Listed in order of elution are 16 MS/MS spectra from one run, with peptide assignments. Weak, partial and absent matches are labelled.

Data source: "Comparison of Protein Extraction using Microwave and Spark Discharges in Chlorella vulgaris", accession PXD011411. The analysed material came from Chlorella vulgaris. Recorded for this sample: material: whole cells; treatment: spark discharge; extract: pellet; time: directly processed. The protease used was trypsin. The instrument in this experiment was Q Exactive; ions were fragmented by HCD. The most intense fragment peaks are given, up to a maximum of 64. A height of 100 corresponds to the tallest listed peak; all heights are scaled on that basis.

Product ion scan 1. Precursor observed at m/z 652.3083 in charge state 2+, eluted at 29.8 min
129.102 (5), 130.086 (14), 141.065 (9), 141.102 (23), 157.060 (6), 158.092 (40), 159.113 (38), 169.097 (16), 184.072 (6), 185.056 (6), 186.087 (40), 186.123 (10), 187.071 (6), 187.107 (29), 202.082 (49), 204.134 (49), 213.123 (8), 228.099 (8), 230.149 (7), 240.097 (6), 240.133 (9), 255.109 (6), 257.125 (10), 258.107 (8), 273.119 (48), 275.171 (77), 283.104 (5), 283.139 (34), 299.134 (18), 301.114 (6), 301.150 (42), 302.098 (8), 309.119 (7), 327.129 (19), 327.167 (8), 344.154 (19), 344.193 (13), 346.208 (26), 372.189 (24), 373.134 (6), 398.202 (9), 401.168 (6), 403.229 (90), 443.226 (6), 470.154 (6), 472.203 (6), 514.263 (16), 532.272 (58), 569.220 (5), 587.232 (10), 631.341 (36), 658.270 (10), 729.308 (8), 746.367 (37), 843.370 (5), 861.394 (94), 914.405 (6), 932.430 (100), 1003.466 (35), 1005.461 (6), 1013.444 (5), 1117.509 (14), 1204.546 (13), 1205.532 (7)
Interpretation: no reliable match

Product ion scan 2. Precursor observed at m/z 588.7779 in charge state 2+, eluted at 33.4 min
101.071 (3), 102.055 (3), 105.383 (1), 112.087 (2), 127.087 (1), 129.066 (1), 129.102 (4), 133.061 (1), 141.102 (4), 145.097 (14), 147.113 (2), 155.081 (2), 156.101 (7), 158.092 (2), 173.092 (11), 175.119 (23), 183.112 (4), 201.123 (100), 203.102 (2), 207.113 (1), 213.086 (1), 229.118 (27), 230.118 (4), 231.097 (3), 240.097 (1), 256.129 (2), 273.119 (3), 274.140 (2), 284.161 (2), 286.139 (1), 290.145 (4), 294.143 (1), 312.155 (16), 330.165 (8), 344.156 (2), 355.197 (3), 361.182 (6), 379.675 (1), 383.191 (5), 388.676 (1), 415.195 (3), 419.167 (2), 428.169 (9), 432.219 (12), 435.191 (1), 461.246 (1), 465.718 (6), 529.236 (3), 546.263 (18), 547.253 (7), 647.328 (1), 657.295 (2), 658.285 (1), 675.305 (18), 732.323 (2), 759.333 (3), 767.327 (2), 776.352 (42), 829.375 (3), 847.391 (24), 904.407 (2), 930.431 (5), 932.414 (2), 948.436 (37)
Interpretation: DITATQ[Deamidated]NAADR
Probability correct: 0.65
Lower-ranked matches: DITATQN[Deamidated]AADR (0.35)
The site of the modification is ambiguous.
Assigned peaks, taking the likeliest candidate: 201.123 a2; 776.352 y7; 948.436 y9; 229.118 b2; 847.391 y8; 175.119 y1; 675.305 y6; 546.263 y5; 312.155 b3-H2O; 145.097 int. TA-CO; 432.219 y4; 173.092 int. TA; 330.165 b3; 465.718 y9-H2O(2+); 361.182 y3; 383.191 b4-H2O; 930.431 y9-H2O; 290.145 y2; 415.195 y4-NH3; 231.097 int. TQ[Deamidated]; 829.375 y8-H2O; 273.119 y2-NH3; 529.236 y5-NH3; 759.333 y7-NH3; 256.129 int. TAT-H2O; 344.156 y3-NH3; 158.092 y1-NH3; 203.102 int. TQ[Deamidated]-CO; 274.140 int. TAT; 657.295 y6-H2O; 112.087 R-NH3 immonium; 155.081 int. TA-H2O; 388.676 y7(2+); 213.086 int. TQ[Deamidated]-H2O; 379.675 y7-H2O(2+)

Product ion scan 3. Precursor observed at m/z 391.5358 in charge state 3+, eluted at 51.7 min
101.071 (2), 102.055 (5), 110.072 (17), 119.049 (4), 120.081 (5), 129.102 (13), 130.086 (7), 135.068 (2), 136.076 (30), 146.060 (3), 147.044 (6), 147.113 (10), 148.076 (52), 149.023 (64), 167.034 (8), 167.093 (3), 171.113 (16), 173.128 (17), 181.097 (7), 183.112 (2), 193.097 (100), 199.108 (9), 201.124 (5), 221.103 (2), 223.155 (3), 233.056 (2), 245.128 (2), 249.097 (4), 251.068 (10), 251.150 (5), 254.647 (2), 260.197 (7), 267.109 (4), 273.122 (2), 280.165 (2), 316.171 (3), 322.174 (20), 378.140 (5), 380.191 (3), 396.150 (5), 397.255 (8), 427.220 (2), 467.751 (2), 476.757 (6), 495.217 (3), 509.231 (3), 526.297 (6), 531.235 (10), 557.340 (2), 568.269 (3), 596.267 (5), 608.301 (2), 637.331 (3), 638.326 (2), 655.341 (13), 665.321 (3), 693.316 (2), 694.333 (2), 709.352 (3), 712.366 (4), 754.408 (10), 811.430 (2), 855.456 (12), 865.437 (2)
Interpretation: none found

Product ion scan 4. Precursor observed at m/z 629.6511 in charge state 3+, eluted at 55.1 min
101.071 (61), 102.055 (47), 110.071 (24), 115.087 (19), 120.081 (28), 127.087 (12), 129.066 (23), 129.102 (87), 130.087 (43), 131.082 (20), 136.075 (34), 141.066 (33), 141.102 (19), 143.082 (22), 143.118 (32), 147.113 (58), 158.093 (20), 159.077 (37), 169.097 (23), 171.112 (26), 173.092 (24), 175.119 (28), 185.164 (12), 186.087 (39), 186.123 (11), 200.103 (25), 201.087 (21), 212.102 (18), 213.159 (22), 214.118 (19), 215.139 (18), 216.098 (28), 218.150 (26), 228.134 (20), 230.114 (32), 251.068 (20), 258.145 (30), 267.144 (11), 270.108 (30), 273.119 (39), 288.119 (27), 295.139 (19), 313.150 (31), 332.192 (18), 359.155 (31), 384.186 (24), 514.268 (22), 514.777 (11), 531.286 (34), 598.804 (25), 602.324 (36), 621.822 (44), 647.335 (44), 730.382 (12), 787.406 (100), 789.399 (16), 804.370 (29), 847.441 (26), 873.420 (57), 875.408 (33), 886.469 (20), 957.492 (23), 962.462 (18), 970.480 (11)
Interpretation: ASEAVGNATQAVGQAAQNAK with an M+1 precursor
Probability correct: 0.98
Lower-ranked matches: none
Formula: C76H128N26O30 | Calculated mass: 1884.9290 Da | Intensity explained: 41% | Cleavages seen: 11 of 19
Assigned peaks: 787.406 y8; 129.102 y1-H2O; 101.071 Q immonium; 147.113 y1; 102.055 E immonium; 130.087 y1-NH3; 159.077 b2; 602.324 y6; 531.286 y5; 141.066 b2-H2O; 359.155 b4; 270.108 b3-H2O; 288.119 b3; 218.150 y2; 514.268 y5-NH3; 886.469 y9; 228.134 int. AVG; 131.082 a2; 332.192 y3; 730.382 y7

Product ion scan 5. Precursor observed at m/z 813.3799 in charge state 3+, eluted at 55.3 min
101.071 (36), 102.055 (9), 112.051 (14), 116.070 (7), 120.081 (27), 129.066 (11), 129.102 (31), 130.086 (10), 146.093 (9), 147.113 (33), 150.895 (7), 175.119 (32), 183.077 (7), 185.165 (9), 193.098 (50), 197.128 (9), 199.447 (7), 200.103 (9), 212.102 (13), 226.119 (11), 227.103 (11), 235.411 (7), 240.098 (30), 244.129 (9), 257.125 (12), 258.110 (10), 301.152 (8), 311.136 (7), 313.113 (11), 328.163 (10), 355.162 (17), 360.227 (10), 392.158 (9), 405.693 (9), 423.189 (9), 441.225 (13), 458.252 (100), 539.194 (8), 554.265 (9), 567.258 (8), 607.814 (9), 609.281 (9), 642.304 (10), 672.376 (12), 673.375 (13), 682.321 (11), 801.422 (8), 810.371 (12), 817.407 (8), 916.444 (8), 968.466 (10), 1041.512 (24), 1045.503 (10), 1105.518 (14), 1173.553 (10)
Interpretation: APEQQQQQQAQQEDEPVW[Oxidation]VR
Probability correct: 0.40
Lower-ranked matches: anything else (0.60)
Assigned peaks: 458.252 y3-H2O; 101.071 Q immonium; 175.119 y1; 810.371 b7; 672.376 y5; 682.321 b6; 1045.503 y8; 642.304 y10-H2O(2+); 1173.553 y9; 554.265 b5; 102.055 E immonium; 916.444 y7; 801.422 y6

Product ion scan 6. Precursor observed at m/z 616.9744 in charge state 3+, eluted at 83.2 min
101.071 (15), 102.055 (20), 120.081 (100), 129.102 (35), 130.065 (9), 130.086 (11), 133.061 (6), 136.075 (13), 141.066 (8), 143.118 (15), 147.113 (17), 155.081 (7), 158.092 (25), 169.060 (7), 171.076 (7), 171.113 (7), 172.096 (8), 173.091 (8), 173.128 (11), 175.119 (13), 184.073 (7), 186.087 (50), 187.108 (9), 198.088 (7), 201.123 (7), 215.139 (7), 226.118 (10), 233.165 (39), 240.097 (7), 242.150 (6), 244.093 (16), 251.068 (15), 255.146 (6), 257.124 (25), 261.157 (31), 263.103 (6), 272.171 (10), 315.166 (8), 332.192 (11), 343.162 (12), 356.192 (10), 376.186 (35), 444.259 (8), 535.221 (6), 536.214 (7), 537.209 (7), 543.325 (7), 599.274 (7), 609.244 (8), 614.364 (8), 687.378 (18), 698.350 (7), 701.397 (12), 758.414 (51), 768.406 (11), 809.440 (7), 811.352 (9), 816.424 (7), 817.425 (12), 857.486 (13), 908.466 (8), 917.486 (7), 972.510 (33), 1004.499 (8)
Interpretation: NAAVN[Deamidated]GAVFSTEAGNLANK
Probability correct: 0.95
Lower-ranked matches: none
Formula: C78H125N23O29 | Calculated mass: 1847.9014 Da | Intensity explained: 47% | Cleavages seen: 11 of 18
Assigned peaks: 120.081 F immonium; 186.087 b2; 129.102 y1-H2O; 261.157 y2; 257.124 b3; 158.092 a2; 102.055 E immonium; 687.378 y7; 147.113 y1; 244.093 int. N[Deamidated]GA; 343.162 int. AVN[Deamidated]G; 130.086 y1-NH3; 332.192 y3; 356.192 b4; 315.166 y3-NH3; 1004.499 y10; 816.424 y8; 698.350 b8; 169.060 b2-NH3; 240.097 b3-NH3; 599.274 b7; 242.150 int. AAV

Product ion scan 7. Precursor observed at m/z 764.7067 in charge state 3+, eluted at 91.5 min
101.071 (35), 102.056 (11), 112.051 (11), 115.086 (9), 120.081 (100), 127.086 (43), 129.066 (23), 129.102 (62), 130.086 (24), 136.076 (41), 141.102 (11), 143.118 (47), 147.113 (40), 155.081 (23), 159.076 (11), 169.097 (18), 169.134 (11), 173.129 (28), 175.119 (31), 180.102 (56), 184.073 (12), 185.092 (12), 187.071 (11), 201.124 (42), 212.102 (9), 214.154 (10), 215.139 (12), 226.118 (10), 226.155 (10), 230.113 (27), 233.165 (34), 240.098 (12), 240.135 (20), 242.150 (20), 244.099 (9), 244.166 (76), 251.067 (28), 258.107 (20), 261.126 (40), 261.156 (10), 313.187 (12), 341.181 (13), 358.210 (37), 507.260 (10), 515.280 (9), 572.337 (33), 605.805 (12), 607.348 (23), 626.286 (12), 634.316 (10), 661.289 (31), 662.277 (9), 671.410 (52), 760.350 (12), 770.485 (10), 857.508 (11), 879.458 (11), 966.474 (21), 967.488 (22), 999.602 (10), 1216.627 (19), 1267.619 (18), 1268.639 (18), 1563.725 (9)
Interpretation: LM[Oxidation]VDDAVSTQEDNSVVTLNPK with an M+1 precursor
Probability correct: 0.85
Lower-ranked matches: LM[Oxidation]VDDAVSTQEDN[Deamidated]SVVTLNPK (0.15)
The 1 Da shift has two readings: isotope or deamidation.
Formula: C95H159N25O38S | Calculated mass: 2290.0999 Da | Intensity explained: 35% | Cleavages seen: 11 of 20
Assigned peaks, taking the likeliest candidate: 244.166 y2; 129.102 y1-H2O; 671.410 y6; 261.126 b2; 147.113 y1; 358.210 y3; 101.071 Q immonium; 572.337 y5; 661.289 b6; 130.086 y1-NH3; 966.474 y18(2+); 341.181 y3-NH3; 760.350 b7; 857.508 y8; 102.056 E immonium; 226.155 y2-H2O; 770.485 y7

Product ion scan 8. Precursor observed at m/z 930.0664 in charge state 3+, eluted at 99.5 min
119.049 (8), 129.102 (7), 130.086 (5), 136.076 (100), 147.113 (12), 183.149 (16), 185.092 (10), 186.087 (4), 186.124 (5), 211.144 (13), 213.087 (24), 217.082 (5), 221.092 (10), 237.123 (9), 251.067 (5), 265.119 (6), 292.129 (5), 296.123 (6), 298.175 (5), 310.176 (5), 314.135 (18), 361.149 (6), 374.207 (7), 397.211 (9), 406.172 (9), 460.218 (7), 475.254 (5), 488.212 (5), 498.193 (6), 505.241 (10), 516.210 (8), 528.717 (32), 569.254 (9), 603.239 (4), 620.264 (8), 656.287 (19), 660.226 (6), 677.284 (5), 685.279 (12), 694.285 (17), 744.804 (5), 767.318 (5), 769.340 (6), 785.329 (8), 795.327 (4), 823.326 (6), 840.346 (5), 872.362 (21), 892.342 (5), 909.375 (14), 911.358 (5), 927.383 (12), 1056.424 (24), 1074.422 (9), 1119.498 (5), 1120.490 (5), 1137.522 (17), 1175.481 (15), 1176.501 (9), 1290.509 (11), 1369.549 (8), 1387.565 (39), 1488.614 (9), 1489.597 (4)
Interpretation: YGANVDGYSPIYTPDTW[Oxidation]SESGDSYK
Probability correct: 0.75
Lower-ranked matches: anything else (0.25)
Assigned peaks: 136.076 Y immonium; 1387.565 y12; 528.717 y9-H2O(2+); 1056.424 y9-H2O; 213.087 int. PD; 872.362 y8; 656.287 y6; 314.135 int. TPD; 1137.522 b11; 694.285 y12(2+); 183.149 int. PI-CO; 1175.481 y10; 909.375 b9-H2O; 211.144 int. PI; 927.383 b9; 147.113 y1; 685.279 y12-H2O(2+); 1290.509 y11; 221.092 b2; 505.241 b5; 185.092 int. SP; 1488.614 y13; 397.211 y3; 237.123 int. YT-CO; 406.172 b4; 569.254 y5; 785.329 y7; 1369.549 y12-H2O; 620.264 b6; 516.210 int. PDTW[Oxidation]; 129.102 y1-H2O; 374.207 int. PIY; 823.326 b8-NH3; 265.119 int. YT; 296.123 int. TPD-H2O; 1120.490 b11-NH3; 130.086 y1-NH3; 217.082 int. DT; 840.346 b8; 488.212 b5-NH3; 677.284 b7; 310.176 y2; 298.175 int. SPI; 475.254 int. PIYT; 744.804 y13(2+); 1119.498 b11-H2O; 292.129 b3; 767.318 y7-H2O; 603.239 b6-NH3; 186.087 int. AN

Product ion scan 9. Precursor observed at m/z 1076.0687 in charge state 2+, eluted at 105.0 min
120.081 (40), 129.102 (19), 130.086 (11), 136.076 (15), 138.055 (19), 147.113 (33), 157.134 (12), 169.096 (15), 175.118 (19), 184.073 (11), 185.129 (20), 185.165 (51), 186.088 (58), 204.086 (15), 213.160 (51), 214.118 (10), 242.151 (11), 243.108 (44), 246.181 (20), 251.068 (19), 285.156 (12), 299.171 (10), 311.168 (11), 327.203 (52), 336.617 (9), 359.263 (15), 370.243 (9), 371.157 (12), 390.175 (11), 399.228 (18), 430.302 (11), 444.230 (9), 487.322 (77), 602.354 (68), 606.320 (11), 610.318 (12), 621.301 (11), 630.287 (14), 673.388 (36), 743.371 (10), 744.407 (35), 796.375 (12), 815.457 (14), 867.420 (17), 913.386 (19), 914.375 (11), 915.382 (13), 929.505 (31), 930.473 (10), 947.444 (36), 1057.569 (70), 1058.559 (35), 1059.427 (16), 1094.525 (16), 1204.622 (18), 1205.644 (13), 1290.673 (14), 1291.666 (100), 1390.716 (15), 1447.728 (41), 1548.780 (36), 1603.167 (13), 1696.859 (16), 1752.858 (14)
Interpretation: IVNAGFTGVSFGANAAAN[Deamidated]GAIVK with an M+1 precursor
Probability correct: 0.90
Lower-ranked matches: none
Formula: C96H152N26O30 | Calculated mass: 2149.1168 Da | Intensity explained: 65% | Cleavages seen: 16 of 22
Assigned peaks: 1291.666 y14; 487.322 y5; 1057.569 y12; 602.354 y6; 186.088 int. NA; 327.203 b3; 213.160 b2; 185.165 a2; 243.108 int. NAG; 1447.728 y16; 120.081 F immonium; 673.388 y7; 1548.780 b17; 147.113 y1; 929.505 y10; 185.129 int. AI; 246.181 y2; 129.102 y1-H2O; 1204.622 y13; 359.263 y3; 1390.716 y15; 815.457 y9; 157.134 int. AI-CO; 285.156 int. VNA; 390.175 int. NAGF; 430.302 y4; 130.086 y1-NH3; 242.151 int. GAI; 214.118 int. VN; 743.371 b8-NH3

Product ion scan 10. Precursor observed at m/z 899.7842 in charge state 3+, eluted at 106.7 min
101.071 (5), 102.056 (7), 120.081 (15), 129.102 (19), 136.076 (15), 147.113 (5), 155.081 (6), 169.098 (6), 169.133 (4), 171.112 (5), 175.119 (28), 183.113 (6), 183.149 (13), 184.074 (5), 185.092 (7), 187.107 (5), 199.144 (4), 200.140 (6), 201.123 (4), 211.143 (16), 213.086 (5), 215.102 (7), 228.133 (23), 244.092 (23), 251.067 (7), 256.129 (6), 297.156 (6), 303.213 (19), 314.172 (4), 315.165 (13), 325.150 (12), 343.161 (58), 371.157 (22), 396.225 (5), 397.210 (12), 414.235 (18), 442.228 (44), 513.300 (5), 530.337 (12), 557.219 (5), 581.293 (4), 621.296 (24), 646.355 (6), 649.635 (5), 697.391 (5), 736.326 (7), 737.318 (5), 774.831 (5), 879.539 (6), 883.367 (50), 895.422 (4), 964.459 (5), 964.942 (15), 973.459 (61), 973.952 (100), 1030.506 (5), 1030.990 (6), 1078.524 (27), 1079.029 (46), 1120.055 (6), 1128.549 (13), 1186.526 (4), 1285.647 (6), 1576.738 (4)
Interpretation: VDAGVVPLPGTDGETETQGIDDLN[Deamidated]KR
Probability correct: 0.45
Lower-ranked matches: VDAGVVPLPGTDGETETQ[Deamidated]GIDDLNKR (0.20); VDAGVVPLPGTDGETETQGIDDLNKR with an M+1 precursor (0.15); anything else (0.20)
Assigned peaks, taking the likeliest candidate: 973.952 y18(2+); 343.161 b4; 1079.029 y20(2+); 442.228 b5; 175.119 y1; 244.092 int. DAG; 228.133 int. AGV; 371.157 int. PGTD; 303.213 y2; 414.235 a5; 211.143 int. PL; 964.942 y18-H2O(2+); 1128.549 y21(2+); 183.149 int. PL-CO; 315.165 y5-NH3(2+); 325.150 b4-H2O; 215.102 b2; 102.056 E immonium; 155.081 int. PG; 646.355 y5; 1120.055 y21-NH3(2+); 256.129 int. PGT; 557.219 int. PGTDGE; 1030.506 y19(2+); 101.071 Q immonium; 187.107 a2; 171.112 int. GI; 581.293 int. PLPGTD; 1576.738 y14; 199.144 int. VV

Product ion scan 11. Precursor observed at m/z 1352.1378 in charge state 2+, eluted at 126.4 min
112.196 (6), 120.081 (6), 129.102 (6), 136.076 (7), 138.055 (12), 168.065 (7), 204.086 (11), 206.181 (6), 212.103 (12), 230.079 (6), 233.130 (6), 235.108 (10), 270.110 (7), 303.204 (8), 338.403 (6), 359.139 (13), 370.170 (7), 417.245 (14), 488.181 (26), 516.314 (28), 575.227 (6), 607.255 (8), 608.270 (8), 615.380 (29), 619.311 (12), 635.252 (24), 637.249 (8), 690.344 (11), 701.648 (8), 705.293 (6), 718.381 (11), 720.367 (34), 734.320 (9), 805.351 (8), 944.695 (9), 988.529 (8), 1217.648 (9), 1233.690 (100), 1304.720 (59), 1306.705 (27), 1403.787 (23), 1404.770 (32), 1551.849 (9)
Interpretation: DFEDASPNM[Oxidation]EFVAPTSAYVVVNGVK with an M+1 precursor
Probability correct: 0.85
Lower-ranked matches: anything else (0.15)
Formula: C120H180N28O41S | Calculated mass: 2701.2581 Da | Intensity explained: 59% | Cleavages seen: 7 of 24
Assigned peaks: 1233.690 y12; 1304.720 y13; 615.380 y6; 516.314 y5; 488.181 int. PNM[Oxidation]E; 635.252 int. PNM[Oxidation]EF; 1403.787 y14; 417.245 y4; 359.139 int. PNM[Oxidation]; 619.311 int. PTSAYV; 212.103 int. PN; 235.108 a2; 734.320 int. PNM[Oxidation]EFV; 303.204 y3; 136.076 Y immonium; 370.170 int. ASPN; 129.102 y1-H2O; 120.081 F immonium

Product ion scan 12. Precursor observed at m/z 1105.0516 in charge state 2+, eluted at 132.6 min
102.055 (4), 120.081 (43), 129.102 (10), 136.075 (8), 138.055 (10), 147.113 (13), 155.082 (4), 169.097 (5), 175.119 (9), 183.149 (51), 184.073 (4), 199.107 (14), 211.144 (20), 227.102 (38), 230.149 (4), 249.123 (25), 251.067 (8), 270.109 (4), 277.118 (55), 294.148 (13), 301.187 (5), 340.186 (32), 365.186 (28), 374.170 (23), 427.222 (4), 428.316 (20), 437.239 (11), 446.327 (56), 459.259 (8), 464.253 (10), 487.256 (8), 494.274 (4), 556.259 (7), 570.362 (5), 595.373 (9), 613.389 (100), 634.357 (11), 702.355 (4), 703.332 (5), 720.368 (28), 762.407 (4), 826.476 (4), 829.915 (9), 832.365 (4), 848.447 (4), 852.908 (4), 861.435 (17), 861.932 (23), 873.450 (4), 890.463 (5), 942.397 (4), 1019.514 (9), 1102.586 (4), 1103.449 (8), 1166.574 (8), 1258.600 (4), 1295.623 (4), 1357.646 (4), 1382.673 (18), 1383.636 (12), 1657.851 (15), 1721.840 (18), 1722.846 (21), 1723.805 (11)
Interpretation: FQ[Deamidated]PLPELSEFEQQGLVAM[Oxidation]K with an M+1 precursor
Probability correct: 0.90
Lower-ranked matches: none
Formula: C100H154N22O32S | Calculated mass: 2207.0820 Da | Intensity explained: 51% | Cleavages seen: 14 of 18
Assigned peaks: 277.118 b2; 120.081 F immonium; 340.186 int. Q[Deamidated]PL; 365.186 y3; 249.123 a2; 374.170 b3; 861.932 y15(2+) M+1; 1722.846 y15 M+1; 1382.673 y12; 1721.840 y15; 861.435 y15(2+); 1657.851 y15-CH4SO; 294.148 y2; 147.113 y1; 634.357 y6; 437.239 int. Q[Deamidated]PLP; 464.253 y4; 129.102 y1-H2O; 1019.514 y9; 459.259 a4; 487.256 b4; 1166.574 y10; 556.259 int. PELSE; 890.463 y8; 301.187 y3-CH4SO; 570.362 y6-CH4SO; 703.332 int. PELSEF; 102.055 E immonium; 1102.586 y10-CH4SO; 230.149 y2-CH4SO; 826.476 y8-CH4SO; 852.908 y15-NH3(2+); 762.407 y7; 873.450 y8-NH3; 1295.623 y11

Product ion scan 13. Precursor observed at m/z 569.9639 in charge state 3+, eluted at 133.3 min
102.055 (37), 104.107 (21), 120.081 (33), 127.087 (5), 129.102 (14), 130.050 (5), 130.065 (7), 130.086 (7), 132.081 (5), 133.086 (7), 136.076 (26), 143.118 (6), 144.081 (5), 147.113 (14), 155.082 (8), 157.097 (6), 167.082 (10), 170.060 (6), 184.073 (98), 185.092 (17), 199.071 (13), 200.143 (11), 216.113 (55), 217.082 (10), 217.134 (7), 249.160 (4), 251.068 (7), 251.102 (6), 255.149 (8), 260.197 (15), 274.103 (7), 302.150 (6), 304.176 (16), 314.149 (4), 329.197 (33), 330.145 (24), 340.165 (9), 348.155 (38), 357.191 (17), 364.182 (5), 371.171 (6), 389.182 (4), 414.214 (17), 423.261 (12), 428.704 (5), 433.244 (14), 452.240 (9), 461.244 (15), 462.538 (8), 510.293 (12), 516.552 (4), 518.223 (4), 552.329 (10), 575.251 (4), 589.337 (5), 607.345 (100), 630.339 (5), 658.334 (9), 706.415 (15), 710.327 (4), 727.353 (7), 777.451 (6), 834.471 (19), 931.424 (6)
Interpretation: [Carbamidomethyl]-WLGPFSEGAVPSYLK
Probability correct: 0.65
Lower-ranked matches: anything else (0.35)
Assigned peaks: 607.345 y5; 216.113 a1; 348.155 int. PSY; 102.055 E immonium; 120.081 F immonium; 329.197 a2; 136.076 Y immonium; 330.145 int. PSY-H2O; 834.471 y8; 357.191 b2; 185.092 int. PS; 414.214 b3; 304.176 y5(2+); 260.197 y2; 706.415 y6; 147.113 y1; 129.102 y1-H2O; 199.071 int. SE-H2O; 423.261 y3; 510.293 y4; 167.082 int. PS-H2O; 217.082 int. SE; 658.334 b5; 155.082 int. GP; 727.353 b6-H2O; 274.103 int. SEG; 130.086 y1-NH3; 777.451 y7; 251.102 int. SY; 931.424 b8; 157.097 int. PS-CO; 302.150 int. GPF; 127.087 int. GP-CO; 589.337 y5-H2O; 630.339 a5; 389.182 int. GPFS; 518.223 int. PFSEG

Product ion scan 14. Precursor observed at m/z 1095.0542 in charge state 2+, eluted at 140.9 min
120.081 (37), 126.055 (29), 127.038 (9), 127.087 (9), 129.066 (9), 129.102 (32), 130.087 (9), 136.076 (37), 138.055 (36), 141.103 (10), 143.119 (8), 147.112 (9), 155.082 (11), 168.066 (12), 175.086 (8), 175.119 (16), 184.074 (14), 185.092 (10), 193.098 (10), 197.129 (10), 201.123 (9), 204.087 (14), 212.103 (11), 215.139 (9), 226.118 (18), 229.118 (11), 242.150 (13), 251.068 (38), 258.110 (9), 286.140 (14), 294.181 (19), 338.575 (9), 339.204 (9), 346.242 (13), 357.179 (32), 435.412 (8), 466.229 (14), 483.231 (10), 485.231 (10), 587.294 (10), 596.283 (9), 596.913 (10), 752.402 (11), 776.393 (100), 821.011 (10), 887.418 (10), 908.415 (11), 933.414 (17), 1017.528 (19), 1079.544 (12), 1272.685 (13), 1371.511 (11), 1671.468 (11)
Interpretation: AGLDLEGMEGVVLQPNVGDFK with an M+1 precursor
Probability correct: 0.90
Lower-ranked matches: none
Formula: C96H154N24O32S | Calculated mass: 2187.0882 Da | Intensity explained: 40% | Cleavages seen: 9 of 20
Assigned peaks: 776.393 y7; 120.081 F immonium; 129.102 y1-H2O; 357.179 b4; 294.181 y2; 1017.528 y9; 466.229 y4; 286.140 int. GLD; 242.150 b3; 1272.685 y12; 887.418 y8-NH3; 147.112 y1; 339.204 int. LQP; 130.087 y1-NH3; 129.066 b2

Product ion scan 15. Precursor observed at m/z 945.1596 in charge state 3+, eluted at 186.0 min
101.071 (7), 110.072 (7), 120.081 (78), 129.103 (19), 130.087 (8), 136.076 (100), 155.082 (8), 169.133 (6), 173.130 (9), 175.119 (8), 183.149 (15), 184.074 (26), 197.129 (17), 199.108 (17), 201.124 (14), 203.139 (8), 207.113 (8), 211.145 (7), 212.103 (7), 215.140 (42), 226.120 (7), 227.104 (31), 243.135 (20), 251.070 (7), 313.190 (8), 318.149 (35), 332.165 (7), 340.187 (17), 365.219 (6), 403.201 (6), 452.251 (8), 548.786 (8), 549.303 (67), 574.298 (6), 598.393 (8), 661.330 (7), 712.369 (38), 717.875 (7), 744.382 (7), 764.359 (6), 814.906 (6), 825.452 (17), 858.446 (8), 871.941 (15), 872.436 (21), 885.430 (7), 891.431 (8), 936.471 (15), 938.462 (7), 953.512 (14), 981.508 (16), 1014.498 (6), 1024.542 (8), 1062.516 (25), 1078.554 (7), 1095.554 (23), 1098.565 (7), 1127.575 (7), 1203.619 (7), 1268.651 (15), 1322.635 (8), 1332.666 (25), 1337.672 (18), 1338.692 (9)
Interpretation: EIPLPHEFLFNPELMAQLYPSFAK with an M+2 precursor
Probability correct: 0.98
Lower-ranked matches: none
Formula: C136H199N29O35S | Calculated mass: 2830.4404 Da | Intensity explained: 60% | Cleavages seen: 11 of 23
Assigned peaks: 136.076 Y immonium; 120.081 F immonium; 549.303 y5; 215.140 a2; 712.369 y6; 227.104 int. PE; 243.135 b2; 129.103 y1-H2O; 1337.672 b11; 199.108 int. PE-CO; 825.452 y7; 340.187 b3; 183.149 int. IP-CO; 936.471 y8-NH3; 953.512 y8; 201.124 y2-NH3; 452.251 y4; 130.087 y1-NH3; 313.190 int. AQL; 1024.542 y9; 101.071 Q immonium; 212.103 int. NP; 110.072 H immonium; 717.875 b12(2+); 211.145 int. IP; 574.298 int. PLPHE; 365.219 y3; 403.201 int. PSFA

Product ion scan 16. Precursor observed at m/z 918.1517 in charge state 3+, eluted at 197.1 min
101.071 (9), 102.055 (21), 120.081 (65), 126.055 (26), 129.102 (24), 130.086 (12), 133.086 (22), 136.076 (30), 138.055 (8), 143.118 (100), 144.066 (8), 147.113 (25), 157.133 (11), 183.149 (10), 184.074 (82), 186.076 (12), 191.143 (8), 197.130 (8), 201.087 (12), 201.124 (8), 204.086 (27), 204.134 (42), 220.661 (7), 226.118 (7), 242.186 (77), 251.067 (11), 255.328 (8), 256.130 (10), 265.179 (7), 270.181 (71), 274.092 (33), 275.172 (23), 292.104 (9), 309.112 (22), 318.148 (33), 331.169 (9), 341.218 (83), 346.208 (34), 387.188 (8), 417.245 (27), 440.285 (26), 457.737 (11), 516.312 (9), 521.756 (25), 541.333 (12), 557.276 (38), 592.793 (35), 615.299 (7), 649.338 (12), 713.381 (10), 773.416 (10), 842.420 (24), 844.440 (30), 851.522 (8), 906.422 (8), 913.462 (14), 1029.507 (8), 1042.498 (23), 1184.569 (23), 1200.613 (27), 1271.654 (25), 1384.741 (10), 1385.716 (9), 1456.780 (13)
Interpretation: [Carbamidomethyl]-IVAVTGDEAEAAIALADQLAEQVAAAGK
Probability correct: 0.70
Lower-ranked matches: anything else (0.30)
Assigned peaks: 143.118 a1; 341.218 b3; 242.186 a2; 270.181 b2; 204.134 y2; 346.208 y4; 844.440 y9; 417.245 y5; 1200.613 y12; 440.285 b4; 147.113 y1; 1271.654 y13; 129.102 y1-H2O; 842.420 b8; 1042.498 b10; 275.172 y3; 1184.569 b12; 102.055 E immonium; 913.462 b9; 541.333 b5; 130.086 y1-NH3; 201.087 int. EA; 713.381 b7; 1384.741 y14; 773.416 y8; 516.312 y6; 101.071 Q immonium; 201.124 int. VT